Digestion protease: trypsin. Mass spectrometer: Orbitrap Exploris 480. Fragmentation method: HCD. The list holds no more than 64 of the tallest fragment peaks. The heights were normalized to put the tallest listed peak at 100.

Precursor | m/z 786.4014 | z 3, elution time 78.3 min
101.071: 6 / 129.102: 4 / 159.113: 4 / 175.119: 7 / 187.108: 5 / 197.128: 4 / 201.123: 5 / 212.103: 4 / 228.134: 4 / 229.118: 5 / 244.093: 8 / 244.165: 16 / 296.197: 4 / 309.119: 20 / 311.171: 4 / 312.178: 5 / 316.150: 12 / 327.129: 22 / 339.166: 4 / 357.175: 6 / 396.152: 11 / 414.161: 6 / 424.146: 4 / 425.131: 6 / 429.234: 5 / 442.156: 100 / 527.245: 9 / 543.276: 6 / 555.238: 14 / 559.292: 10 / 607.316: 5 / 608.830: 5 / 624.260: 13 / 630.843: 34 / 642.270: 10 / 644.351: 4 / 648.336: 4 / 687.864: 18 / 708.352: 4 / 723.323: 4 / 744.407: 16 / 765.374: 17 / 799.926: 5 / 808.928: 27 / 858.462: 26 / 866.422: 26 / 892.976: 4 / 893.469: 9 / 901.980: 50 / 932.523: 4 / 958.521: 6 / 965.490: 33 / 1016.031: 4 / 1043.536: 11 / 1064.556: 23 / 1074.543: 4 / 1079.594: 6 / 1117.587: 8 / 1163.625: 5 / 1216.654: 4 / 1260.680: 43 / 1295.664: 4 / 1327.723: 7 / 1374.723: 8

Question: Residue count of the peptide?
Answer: Residues: 22.

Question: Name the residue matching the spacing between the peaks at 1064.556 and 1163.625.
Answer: The gap is 99.069, which matches valine (V), residue mass 99.068.

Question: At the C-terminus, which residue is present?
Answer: R = arginine.

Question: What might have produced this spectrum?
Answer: [-17.0265]-QSQDLSVELNPVVVTGTGTHHR [near certain, 99%]

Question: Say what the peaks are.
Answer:
m/z 175.12: y1
m/z 312.18: y2
m/z 708.35: y6
m/z 765.37: y7
m/z 866.42: y8
m/z 965.49: y9
m/z 1064.56: y10
m/z 1163.63: y11
m/z 1260.68: y12
m/z 630.84: y12^2
m/z 1374.72: y13
m/z 687.86: y13^2
m/z 744.41: y14^2
m/z 808.93: y15^2
m/z 858.46: y16^2
m/z 901.98: y17^2
m/z 958.52: y18^2
m/z 1016.03: y19^2
m/z 327.13: b3
m/z 442.16: b4
m/z 555.24: b5
m/z 642.27: b6
m/z 799.93: y15-H2O^2
m/z 892.98: y17-H2O^2
m/z 893.47: y17-NH3^2
m/z 309.12: b3-H2O
m/z 424.15: b4-H2O
m/z 425.13: b4-NH3
m/z 624.26: b6-H2O
m/z 723.32: b7-H2O
m/z 414.16: a4
m/z 527.25: a5
m/z 159.11: internal SV-CO
m/z 187.11: internal SV
m/z 197.13: internal PV
m/z 201.12: internal LS
m/z 212.10: internal NP
m/z 228.13: internal LN
m/z 229.12: internal DL
m/z 244.09: internal QD
m/z 296.20: internal PVV
m/z 311.17: internal NPV
m/z 316.15: internal DLS
m/z 357.18: internal QDL
m/z 429.23: internal LSVE
m/z 101.07: imm. Q

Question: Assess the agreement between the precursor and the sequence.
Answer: m/z (calc) = 786.3997; error = +2.2 ppm.